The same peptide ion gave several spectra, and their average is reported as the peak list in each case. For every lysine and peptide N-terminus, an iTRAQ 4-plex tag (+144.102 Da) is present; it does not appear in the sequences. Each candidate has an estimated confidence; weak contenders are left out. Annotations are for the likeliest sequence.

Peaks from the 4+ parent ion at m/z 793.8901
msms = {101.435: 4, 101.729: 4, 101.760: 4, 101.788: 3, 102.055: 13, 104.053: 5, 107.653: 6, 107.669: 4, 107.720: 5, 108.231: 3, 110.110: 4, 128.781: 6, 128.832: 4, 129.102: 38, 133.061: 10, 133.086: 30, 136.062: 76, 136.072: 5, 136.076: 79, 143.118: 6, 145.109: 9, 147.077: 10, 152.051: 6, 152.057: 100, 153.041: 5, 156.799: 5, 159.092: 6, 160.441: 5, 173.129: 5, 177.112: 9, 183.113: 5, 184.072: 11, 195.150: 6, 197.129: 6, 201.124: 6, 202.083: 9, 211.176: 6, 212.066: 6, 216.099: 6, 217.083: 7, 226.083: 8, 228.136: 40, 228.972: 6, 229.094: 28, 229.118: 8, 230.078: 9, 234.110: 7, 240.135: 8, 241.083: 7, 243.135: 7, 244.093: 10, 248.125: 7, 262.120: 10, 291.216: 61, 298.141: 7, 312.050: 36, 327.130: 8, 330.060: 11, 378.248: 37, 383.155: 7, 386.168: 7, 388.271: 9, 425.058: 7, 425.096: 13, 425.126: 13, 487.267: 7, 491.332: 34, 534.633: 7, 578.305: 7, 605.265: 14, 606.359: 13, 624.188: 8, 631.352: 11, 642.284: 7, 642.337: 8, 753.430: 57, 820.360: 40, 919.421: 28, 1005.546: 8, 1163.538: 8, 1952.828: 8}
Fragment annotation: 291.22: y1 +K, 378.25: y2 +S, 491.33: y3 +L, 606.36: y4 +D, 753.43: y5 +F, 605.27: b5, 820.36: b7 +TN, 919.42: b8 +V, 102.06: immonium E, 145.11: whole tag
Peptide: DNSGSTNVNSNNNNFIEINNIFDLSK (prob. 90%)
Chemical formula: C128[13C]6H210N38[15N]2O49; Matched intensity: 26%; Bonds covered: 8 of 25

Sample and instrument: organism=Plasmodium falciparum. The data were collected using HCD fragmentation.